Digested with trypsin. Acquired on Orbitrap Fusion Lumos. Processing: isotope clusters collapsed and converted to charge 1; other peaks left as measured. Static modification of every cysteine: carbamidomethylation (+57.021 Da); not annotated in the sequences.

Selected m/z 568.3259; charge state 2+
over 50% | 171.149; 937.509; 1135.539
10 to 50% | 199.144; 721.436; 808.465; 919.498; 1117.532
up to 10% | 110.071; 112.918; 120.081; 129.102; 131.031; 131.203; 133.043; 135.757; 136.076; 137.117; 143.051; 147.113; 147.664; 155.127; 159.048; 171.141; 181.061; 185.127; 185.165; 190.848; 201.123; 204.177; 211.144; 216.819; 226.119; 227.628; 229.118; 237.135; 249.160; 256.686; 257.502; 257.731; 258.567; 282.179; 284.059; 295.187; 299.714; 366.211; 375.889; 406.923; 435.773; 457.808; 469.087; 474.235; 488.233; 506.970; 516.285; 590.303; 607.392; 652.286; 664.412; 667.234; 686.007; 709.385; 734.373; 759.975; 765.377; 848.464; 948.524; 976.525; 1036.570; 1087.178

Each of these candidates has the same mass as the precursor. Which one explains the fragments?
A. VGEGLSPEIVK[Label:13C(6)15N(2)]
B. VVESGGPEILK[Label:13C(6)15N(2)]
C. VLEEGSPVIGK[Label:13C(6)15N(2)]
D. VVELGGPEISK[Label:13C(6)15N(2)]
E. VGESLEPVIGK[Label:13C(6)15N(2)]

B - VVESGGPEILK[Label:13C(6)15N(2)].

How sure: very strong
Explained peaks:
137.117  y1-18
155.127  y1
171.149  a2
199.144  b2
201.123  int. VE-28
229.118  int. VE
607.392  y5
664.412  y6
721.436  y7
808.465  y8
919.498  y9-18
937.509  y9
1036.570  y10